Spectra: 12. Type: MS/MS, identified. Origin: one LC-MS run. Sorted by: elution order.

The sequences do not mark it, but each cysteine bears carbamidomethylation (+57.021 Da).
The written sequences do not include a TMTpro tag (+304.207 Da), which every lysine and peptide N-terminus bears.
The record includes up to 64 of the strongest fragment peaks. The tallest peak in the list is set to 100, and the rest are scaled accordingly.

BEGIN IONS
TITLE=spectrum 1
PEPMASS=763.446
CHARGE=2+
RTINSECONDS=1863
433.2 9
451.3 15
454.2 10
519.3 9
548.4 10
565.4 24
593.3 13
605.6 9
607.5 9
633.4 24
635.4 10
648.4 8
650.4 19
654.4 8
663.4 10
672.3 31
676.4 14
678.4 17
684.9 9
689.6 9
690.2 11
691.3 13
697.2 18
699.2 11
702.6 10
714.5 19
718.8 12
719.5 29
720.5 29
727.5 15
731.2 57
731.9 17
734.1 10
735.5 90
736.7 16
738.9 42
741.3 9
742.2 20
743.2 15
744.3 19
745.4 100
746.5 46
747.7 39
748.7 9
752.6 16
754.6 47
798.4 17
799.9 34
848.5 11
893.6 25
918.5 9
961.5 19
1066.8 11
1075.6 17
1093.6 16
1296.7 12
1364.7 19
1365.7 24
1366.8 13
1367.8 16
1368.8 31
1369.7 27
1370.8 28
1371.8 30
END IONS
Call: QAESQINK 99%
Chemical formula: C53[13C]14H114N14[15N]4O21 | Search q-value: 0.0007 | Protein match: Histone-lysine N-methyltransferase 2D (KMT2D, O14686) | Protein positions: 2079-2086 | Protein's organism: Homo sapiens | Order not fixed by the main ion series: A2-E3
What each peak is:
- b1, 433.2
- y1, 451.3
- y2-NH3, 548.4
- y2, 565.4
- b3, 633.4
- y3, 678.4
- b4, 720.5
- precursor-H2O^2, 754.6
- b5, 848.5
- y5, 893.6
- b6, 961.5
- b7, 1075.6
- y7, 1093.6

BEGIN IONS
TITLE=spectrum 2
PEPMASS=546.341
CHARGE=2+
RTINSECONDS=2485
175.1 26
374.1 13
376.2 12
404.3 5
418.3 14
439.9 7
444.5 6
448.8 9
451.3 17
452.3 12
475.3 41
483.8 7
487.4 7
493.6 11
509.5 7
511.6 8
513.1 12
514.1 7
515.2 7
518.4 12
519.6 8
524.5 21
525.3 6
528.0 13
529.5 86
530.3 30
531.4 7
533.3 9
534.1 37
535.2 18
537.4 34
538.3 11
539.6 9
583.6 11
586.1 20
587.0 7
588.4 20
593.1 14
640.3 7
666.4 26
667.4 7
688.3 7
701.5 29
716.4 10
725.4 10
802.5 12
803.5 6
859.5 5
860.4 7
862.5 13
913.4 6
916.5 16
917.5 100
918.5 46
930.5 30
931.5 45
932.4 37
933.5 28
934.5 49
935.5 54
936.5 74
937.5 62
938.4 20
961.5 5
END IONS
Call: AVLITDR 95%
Chemical formula: C42[13C]7H87N11[15N]2O14 | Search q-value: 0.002 | Protein match: Rab proteins geranylgeranyltransferase component A 1 (CHM, P24386) | Protein positions: 455-461 | Protein's organism: Homo sapiens | Order not fixed by the main ion series: none
What each peak is:
- y1, 175.1
- y3-NH3, 374.1
- b1, 376.2
- b2, 475.3
- y4-NH3, 487.4
- precursor-H2O^2, 537.4
- b3, 588.4
- b4, 701.5
- y6, 716.4
- b5, 802.5
- b5+i, 803.5
- b6, 917.5
- b6+i, 918.5

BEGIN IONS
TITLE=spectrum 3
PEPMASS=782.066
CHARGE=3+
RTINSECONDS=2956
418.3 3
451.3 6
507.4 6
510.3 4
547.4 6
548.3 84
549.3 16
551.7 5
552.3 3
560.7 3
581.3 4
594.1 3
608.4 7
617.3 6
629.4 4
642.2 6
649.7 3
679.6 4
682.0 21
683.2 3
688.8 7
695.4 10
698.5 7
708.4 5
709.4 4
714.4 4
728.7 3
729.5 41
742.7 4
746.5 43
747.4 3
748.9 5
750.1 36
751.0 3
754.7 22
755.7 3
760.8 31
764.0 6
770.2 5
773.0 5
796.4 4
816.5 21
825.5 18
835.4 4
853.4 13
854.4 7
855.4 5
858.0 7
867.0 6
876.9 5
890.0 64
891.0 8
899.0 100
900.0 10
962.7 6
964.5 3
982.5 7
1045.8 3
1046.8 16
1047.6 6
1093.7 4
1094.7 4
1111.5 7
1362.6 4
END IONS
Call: LMHM[Oxidation]ADTIEEGTM[Oxidation]PK 85%; alternatively LM[Oxidation]HMADTIEEGTM[Oxidation]PK 10%
Too few site-determining ions to place the modification firmly.
Chemical formula: C87[13C]14H168N20[15N]4O32S3 | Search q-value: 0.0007 | Protein match: Guanine nucleotide-binding protein G(t) subunit alpha-1 (GNAT1, P11488) | Protein positions: 103-117 | Protein's organism: Homo sapiens | Order not fixed by the main ion series: M2-T7
What each peak is (top candidate):
- b1, 418.3
- y1, 451.3
- y2, 548.3
- b7^2, 560.7
- b8^2, 617.3
- b9^2, 682.0
- y3, 695.4
- b10^2, 746.5
- y4, 796.4
- b12-H2O^2, 816.5
- b12^2, 825.5
- y5-H2O, 835.4
- y5, 853.4
- y5+i, 854.4
- b13^2, 899.0
- y6, 982.5
- y7, 1111.5
- b9, 1362.6

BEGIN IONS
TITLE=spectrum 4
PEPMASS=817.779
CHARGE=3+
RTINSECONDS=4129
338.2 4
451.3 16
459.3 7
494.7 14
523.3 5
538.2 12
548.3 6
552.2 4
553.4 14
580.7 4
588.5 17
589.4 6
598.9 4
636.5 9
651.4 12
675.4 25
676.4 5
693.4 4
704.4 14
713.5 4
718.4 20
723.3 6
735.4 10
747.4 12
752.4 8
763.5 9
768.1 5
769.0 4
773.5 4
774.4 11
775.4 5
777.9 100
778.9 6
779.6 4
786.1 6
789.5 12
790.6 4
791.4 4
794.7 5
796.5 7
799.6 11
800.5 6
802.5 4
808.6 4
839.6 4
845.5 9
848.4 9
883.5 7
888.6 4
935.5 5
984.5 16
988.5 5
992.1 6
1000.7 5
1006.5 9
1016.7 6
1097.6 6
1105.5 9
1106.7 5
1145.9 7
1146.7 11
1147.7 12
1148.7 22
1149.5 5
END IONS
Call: DSEVLSAVADDSLAVSHK 99%
Chemical formula: C93[13C]14H177N23[15N]4O37 | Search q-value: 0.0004 | Protein match: Ankyrin-2 (ANK2, Q01484) | Protein positions: 2417-2434 | Protein's organism: Homo sapiens | Order not fixed by the main ion series: S2-V4, A9-D11
What each peak is:
- y3^2, 338.2
- y1, 451.3
- y7^2, 523.3
- b8^2, 553.4
- y2, 588.5
- y2+i, 589.4
- y3, 675.4
- y3+i, 676.4
- y11^2, 723.3
- b4, 735.4
- b12^2, 747.4
- y4, 774.4
- y4+i, 775.4
- y13^2, 802.5
- b14^2, 839.6
- y5, 845.5
- b5, 848.4
- b6, 935.5
- b7-H2O, 988.5
- b7, 1006.5
- y17^2, 1016.7
- b8, 1105.5
- b8+i, 1106.7

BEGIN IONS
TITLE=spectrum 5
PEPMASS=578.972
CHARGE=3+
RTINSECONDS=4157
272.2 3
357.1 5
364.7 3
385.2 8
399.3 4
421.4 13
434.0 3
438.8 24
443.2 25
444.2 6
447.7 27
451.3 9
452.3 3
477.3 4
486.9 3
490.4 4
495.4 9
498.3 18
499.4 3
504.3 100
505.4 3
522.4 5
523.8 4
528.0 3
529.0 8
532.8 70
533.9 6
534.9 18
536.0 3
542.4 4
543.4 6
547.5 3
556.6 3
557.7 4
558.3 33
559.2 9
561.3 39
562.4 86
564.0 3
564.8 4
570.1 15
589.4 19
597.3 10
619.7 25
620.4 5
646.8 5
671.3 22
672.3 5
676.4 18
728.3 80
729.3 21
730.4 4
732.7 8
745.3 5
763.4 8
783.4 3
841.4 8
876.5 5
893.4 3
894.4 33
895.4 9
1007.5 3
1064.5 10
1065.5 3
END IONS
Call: ELESMIGIDPGNR 99%
Chemical formula: C67[13C]7H124N18[15N]2O25S | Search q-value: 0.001 | Protein match: D-glutamate cyclase, mitochondrial (DGLUCY, Q7Z3D6) | Protein positions: 297-309 | Protein's organism: Homo sapiens | Order not fixed by the main ion series: E1-E3, P10-R13
What each peak is:
- y2-NH3, 272.2
- y7^2, 364.7
- y8^2, 421.4
- y4, 443.2
- y4+i, 444.2
- b5^2, 447.7
- y9^2, 486.9
- b6-H2O^2, 495.4
- b6^2, 504.3
- b7-H2O^2, 523.8
- b7^2, 532.8
- y5, 558.3
- y5+i, 559.2
- b8^2, 589.4
- y6, 671.3
- y6+i, 672.3
- b3, 676.4
- y7, 728.3
- y7+i, 729.3
- b4-H2O, 745.3
- b4, 763.4
- y8, 841.4
- b5-H2O, 876.5
- b5, 894.4
- b5+i, 895.4
- b6, 1007.5
- b7, 1064.5
- b7+i, 1065.5

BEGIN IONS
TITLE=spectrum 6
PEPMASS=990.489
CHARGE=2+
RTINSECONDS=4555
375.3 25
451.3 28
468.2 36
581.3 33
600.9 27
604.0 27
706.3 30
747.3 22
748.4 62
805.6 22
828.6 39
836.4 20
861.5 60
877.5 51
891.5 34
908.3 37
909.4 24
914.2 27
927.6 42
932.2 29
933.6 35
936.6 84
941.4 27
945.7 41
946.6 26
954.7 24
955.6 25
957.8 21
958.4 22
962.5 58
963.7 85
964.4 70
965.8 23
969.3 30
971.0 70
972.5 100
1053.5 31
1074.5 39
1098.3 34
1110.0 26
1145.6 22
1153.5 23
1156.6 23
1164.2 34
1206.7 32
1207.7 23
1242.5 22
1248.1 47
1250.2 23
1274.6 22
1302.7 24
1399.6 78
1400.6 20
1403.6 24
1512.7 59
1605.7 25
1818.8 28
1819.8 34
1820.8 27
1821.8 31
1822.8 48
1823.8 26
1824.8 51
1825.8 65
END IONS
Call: YISCVFAEESDLSR 99%
Chemical formula: C80[13C]7H135N19[15N]2O29S | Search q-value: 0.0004 | Protein match: General transcription factor 3C polypeptide 1 (GTF3C1, Q12789) | Protein positions: 428-441 | Protein's organism: Homo sapiens | Order not fixed by the main ion series: S3-V5, S10-D11, L12-R14
What each peak is:
- y3, 375.3
- b1, 468.2
- b2, 581.3
- y6, 706.3
- b5, 927.6
- y9, 1053.5
- b6, 1074.5
- b7, 1145.6
- b8, 1274.6
- y12, 1399.6
- y12+i, 1400.6
- b9, 1403.6
- y13, 1512.7
- b11, 1605.7

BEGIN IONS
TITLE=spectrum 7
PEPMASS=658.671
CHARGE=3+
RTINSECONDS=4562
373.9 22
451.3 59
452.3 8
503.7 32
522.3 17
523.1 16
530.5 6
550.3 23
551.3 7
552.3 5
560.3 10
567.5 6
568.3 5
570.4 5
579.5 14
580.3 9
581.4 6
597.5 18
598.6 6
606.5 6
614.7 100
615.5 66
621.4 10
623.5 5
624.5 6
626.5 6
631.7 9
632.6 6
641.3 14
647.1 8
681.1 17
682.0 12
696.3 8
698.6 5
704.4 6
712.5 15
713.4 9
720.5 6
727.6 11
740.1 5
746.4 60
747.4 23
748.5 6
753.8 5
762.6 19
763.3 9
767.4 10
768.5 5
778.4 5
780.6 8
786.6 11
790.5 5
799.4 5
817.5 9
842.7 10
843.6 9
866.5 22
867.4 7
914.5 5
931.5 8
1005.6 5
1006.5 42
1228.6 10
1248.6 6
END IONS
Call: YLMSDENAPVFLDR 99%
Chemical formula: C82[13C]7H137N19[15N]2O27S | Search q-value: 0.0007 | Protein match: 1-phosphatidylinositol 4,5-bisphosphate phosphodiesterase beta-4 (PLCB4, Q15147) | Protein positions: 295-308 | Protein's organism: Homo sapiens | Order not fixed by the main ion series: L2-M3, P9-V10, L12-R14
What each peak is:
- y6^2, 373.9
- y4, 550.3
- y4+i, 551.3
- b7-H2O^2, 570.4
- b7^2 or y10-H2O^2, 579.5
- b8^2, 614.7
- b3, 712.5
- y6, 746.4
- y6+i, 747.4
- y13^2, 753.8
- b11^2, 786.6
- b4, 799.4
- y7, 817.5
- b5, 914.5
- y8, 931.5
- b8, 1228.6

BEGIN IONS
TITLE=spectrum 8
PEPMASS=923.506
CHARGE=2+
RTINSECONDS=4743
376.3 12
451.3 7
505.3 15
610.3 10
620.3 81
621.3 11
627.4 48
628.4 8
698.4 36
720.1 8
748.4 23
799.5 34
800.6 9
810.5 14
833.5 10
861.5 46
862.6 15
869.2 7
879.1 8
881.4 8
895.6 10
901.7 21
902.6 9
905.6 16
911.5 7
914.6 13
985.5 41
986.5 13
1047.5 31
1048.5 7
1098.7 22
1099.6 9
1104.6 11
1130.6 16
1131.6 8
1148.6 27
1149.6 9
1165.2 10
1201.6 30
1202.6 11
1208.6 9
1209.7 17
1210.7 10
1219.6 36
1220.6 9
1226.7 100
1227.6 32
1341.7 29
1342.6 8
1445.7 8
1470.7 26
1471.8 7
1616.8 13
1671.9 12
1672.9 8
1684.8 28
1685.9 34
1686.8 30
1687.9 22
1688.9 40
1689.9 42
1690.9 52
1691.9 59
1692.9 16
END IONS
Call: AEDQLWTAPELLR 99%
Chemical formula: C77[13C]7H133N19[15N]2O25 | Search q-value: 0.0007 | Protein match: Retinal guanylyl cyclase 1 (GUCY2D, Q02846) | Protein positions: 703-715 | Protein's organism: Homo sapiens | Order not fixed by the main ion series: P9-E10
What each peak is:
- b1, 376.3
- b2, 505.3
- y5-NH3, 610.3
- b3, 620.3
- b3+i, 621.3
- y5, 627.4
- y5+i, 628.4
- y6, 698.4
- b4, 748.4
- y7, 799.5
- y7+i, 800.6
- a5, 833.5
- b5, 861.5
- b5+i, 862.6
- precursor-H2O^2, 914.6
- y8, 985.5
- y8+i, 986.5
- b6, 1047.5
- b6+i, 1048.5
- y9, 1098.7
- y9+i, 1099.6
- b7-H2O, 1130.6
- b7, 1148.6
- b7+i, 1149.6
- b8-H2O, 1201.6
- y10-H2O, 1208.6
- y10-NH3, 1209.7
- y10-NH3+i, 1210.7
- b8, 1219.6
- b8+i, 1220.6
- y10, 1226.7
- y10+i, 1227.6
- y11, 1341.7
- y11+i, 1342.6
- b10, 1445.7
- y12, 1470.7
- y12+i, 1471.8
- b12, 1671.9
- b12+i, 1672.9

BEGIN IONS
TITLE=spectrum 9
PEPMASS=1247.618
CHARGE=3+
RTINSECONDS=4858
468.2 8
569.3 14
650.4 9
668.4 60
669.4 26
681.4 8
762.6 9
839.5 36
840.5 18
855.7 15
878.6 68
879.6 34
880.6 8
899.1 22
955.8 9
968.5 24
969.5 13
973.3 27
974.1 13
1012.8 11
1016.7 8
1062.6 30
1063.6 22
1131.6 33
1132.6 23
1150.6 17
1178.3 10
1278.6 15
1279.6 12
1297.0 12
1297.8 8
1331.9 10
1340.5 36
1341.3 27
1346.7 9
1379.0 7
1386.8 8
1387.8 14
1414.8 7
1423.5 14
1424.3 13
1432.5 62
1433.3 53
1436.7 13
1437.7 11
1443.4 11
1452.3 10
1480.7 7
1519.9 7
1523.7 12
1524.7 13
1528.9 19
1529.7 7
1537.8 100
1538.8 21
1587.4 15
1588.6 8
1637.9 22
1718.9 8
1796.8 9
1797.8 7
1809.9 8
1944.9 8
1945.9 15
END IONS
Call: YTVPLPSPVQDSENLSGESGTFYEGTDDK 99%
Chemical formula: C152[13C]14H252N34[15N]4O59 | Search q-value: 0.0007 | Protein match: Microtubule-associated protein 2 (MAP2, P11137) | Protein positions: 875-903 | Protein's organism: Homo sapiens | Order not fixed by the main ion series: P4-L5, P6-S7, P8-Q10, D11-E13, G17-E18, G20-T21, G25-T26, D27-K29
What each peak is:
- b1, 468.2
- b2, 569.3
- b3-H2O, 650.4
- b3, 668.4
- b3+i, 669.4
- y3, 681.4
- y11^2, 762.6
- y5, 839.5
- y5+i, 840.5
- y13^2, 855.7
- b5, 878.6
- b5+i, 879.6
- y14^2, 899.1
- y15^2, 955.8
- y6, 968.5
- y6+i, 969.5
- b15^2, 973.3
- y16^2, 1012.8
- b16^2, 1016.7
- b7, 1062.6
- b7+i, 1063.6
- y7, 1131.6
- y7+i, 1132.6
- y19^2, 1178.3
- y8, 1278.6
- y8+i, 1279.6
- y22^2, 1340.5
- b10, 1386.8
- y24^2, 1432.5
- y10, 1436.7
- y10+i, 1437.7
- y11, 1523.7
- y11+i, 1524.7
- y14, 1796.8
- y14+i, 1797.8
- b15, 1944.9

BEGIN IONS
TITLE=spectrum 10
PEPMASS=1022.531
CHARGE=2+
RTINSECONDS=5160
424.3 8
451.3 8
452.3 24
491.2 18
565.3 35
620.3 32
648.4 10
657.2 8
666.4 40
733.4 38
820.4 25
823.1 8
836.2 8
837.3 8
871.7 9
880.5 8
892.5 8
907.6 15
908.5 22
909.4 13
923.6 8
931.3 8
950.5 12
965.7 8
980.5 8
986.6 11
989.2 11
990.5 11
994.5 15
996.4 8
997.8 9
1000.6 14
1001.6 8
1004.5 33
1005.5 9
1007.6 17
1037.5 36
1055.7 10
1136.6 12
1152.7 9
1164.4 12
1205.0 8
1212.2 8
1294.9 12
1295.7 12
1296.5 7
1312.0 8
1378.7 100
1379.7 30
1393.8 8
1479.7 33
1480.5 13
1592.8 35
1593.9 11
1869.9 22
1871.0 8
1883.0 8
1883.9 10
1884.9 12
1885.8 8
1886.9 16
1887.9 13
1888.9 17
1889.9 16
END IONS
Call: FLTPEDEASVFTLDR 99%
Chemical formula: C86[13C]7H143N19[15N]2O30 | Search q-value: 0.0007 | Protein match: Voltage-dependent calcium channel subunit alpha-2/delta-4 (CACNA2D4, Q7Z3S7) | Protein positions: 783-797 | Protein's organism: Homo sapiens | Order not fixed by the main ion series: P4-E5, A8-V10, F11-D14
What each peak is:
- a1, 424.3
- b1, 452.3
- b2, 565.3
- b3-H2O, 648.4
- b3, 666.4
- y6-NH3, 733.4
- y7-NH3, 820.4
- b5, 892.5
- y8, 908.5
- y8+i, 909.4
- b6-NH3, 990.5
- b6, 1007.6
- y9, 1037.5
- b7, 1136.6
- y10, 1152.7
- y12, 1378.7
- y12+i, 1379.7
- b10, 1393.8
- y13, 1479.7
- y13+i, 1480.5
- y14, 1592.8
- y14+i, 1593.9
- b14, 1869.9
- b14+i, 1871.0

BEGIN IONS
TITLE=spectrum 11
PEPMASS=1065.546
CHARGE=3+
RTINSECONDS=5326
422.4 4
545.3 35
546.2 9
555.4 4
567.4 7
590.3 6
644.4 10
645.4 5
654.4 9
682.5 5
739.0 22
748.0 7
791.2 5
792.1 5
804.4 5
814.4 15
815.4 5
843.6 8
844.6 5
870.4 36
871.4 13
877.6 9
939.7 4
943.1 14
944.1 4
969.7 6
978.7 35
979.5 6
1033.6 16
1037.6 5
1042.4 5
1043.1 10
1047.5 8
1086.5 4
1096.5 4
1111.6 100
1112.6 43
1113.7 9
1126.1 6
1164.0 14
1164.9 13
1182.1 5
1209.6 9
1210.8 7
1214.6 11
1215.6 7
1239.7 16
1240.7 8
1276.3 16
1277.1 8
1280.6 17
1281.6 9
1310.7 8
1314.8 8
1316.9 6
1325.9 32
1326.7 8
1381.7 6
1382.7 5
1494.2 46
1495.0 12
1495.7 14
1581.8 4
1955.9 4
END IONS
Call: SYVSEPELATLSGDMAQPSLGLVGPESR 99%
Chemical formula: C132[13C]7H225N33[15N]2O48S | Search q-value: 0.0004 | Protein match: Pleckstrin homology domain-containing family A member 7 (PLEKHA7, Q6IQ23) | Protein positions: 983-1010 | Protein's organism: Homo sapiens | Order not fixed by the main ion series: S1-Y2, S4-E5, P6-E7, G13-D14, P18-L20, G21-L22, G24-R28
What each peak is:
- y5, 545.3
- y5+i, 546.2
- b2, 555.4
- y6, 644.4
- y6+i, 645.4
- b3, 654.4
- y8, 814.4
- y8+i, 815.4
- b5, 870.4
- b5+i, 871.4
- b14^2, 877.6
- b15^2, 943.1
- b16-H2O^2, 969.7
- b16^2, 978.7
- b17-H2O^2, 1033.6
- b17^2, 1042.4
- b7, 1096.5
- y11, 1111.6
- y11+i, 1112.6
- b20-H2O^2, 1182.1
- b8, 1209.6
- y12, 1239.7
- y12+i, 1240.7
- b22^2, 1276.3
- b9, 1280.6
- b9+i, 1281.6
- y13, 1310.7
- b23-H2O^2, 1316.9
- b23^2, 1325.9
- b10, 1381.7
- b10+i, 1382.7
- b11, 1495.0
- b12, 1581.8
- b16, 1955.9

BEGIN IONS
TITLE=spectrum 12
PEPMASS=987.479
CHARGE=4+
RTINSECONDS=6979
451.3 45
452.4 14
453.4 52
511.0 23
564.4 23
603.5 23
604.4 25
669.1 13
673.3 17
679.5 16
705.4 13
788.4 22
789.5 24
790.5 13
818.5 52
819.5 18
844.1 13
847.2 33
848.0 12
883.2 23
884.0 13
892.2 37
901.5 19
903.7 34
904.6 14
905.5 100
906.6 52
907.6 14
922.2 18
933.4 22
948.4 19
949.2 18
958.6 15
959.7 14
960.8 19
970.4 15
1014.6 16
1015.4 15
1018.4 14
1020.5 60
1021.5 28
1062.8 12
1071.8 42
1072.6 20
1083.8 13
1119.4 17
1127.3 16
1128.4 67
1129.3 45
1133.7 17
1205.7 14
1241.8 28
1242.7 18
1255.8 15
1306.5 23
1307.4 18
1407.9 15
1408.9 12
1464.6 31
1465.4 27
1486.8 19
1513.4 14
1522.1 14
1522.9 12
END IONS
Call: LWTLSANDMEDDSMDLIDSDELLDPEDLK 99%
Chemical formula: C157[13C]14H270N34[15N]4O63S2 | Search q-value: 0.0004 | Protein match: Anamorsin (CIAPIN1, Q6FI81) | Protein positions: 197-225 | Protein's organism: Homo sapiens | Order not fixed by the main ion series: L1-W2, S5-D8, M9-E10, D11-L16, S19-L22, D24-E26
What each peak is:
- y1, 451.3
- y1+i, 452.4
- y5^2 or b5^2, 453.4
- y6^2, 511.0
- y2, 564.4
- b2, 604.4
- y3, 679.5
- b3, 705.4
- y11^2, 789.5
- b4, 818.5
- b4+i, 819.5
- y12^2, 847.2
- y13^2, 903.7
- y5 or b5, 905.5
- b14-H2O^2, 948.4
- b6-H2O, 958.6
- y6, 1020.5
- y6+i, 1021.5
- b16^2, 1071.8
- b17^2, 1128.4
- y7, 1133.7
- b8, 1205.7
- y19^2, 1241.8
- b22^2, 1407.9
- b23^2, 1464.6
- y24^2 or b24^2, 1522.1

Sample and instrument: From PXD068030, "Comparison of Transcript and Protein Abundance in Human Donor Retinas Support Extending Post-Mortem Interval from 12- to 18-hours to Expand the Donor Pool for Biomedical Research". The sample was sourced from Homo sapiens. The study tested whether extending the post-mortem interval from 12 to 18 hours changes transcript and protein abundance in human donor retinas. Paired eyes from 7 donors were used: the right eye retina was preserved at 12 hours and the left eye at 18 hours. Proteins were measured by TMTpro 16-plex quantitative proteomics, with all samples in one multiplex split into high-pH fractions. Peptides were generated by digestion with trypsin. These are CID spectra acquired on Orbitrap Eclipse. The fragment scans are low resolution (about ±0.5 m/z).